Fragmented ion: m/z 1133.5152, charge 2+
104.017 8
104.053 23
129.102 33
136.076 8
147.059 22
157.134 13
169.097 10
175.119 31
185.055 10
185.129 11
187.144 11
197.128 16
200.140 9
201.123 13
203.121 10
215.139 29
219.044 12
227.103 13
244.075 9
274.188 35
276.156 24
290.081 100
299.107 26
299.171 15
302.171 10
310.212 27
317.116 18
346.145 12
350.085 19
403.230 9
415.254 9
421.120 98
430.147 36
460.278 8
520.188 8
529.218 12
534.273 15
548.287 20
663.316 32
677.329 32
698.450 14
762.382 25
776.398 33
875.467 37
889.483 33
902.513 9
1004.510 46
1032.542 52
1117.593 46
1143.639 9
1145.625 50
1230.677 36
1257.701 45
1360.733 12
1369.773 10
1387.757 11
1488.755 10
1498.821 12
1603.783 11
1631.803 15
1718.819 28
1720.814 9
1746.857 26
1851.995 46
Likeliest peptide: no confident match
Neutral mass: 2265.016 Da

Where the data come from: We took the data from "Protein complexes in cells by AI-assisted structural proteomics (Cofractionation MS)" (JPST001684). The sample was taken from Bacillus subtilis subsp. subtilis str. 168. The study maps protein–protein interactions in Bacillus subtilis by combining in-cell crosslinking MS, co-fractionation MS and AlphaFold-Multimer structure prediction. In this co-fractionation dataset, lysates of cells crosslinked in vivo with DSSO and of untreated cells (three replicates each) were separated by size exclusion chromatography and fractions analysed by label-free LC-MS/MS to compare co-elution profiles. Conditions of this sample: strain: 168. The proteins were cleaved with trypsin. Instrument of acquisition: Q Exactive.